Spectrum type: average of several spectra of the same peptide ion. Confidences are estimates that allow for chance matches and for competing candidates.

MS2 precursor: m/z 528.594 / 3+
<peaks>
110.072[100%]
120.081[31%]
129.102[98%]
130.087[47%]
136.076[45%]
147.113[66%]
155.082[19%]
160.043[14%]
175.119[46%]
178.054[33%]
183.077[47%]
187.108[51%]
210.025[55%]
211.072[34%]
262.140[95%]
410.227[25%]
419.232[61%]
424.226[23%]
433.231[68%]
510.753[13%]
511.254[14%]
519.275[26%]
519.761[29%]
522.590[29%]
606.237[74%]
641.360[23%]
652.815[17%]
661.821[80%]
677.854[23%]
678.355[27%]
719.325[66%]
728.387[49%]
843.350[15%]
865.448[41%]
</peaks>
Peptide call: EIRIESHLGDGDDK
Estimated confidence: 90%
Modifications: none
Share of listed intensity explained: 59%
Stretches of unproven order: E1-E5, G9-D12
Interpreted peaks:
imm(H): 110.072
y1-H2O: 129.102
y1-NH3: 130.087
y1: 147.113
y2: 262.140
b7-H2O++: 424.226
b7++: 433.231
precursor-H2O+++: 522.590
y6: 606.237
b5: 641.360
b12-H2O++: 652.815
b12++: 661.821
y7: 719.325
b6: 728.387
b7: 865.448

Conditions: Species of origin: Escherichia coli. Fragmentation by HCD.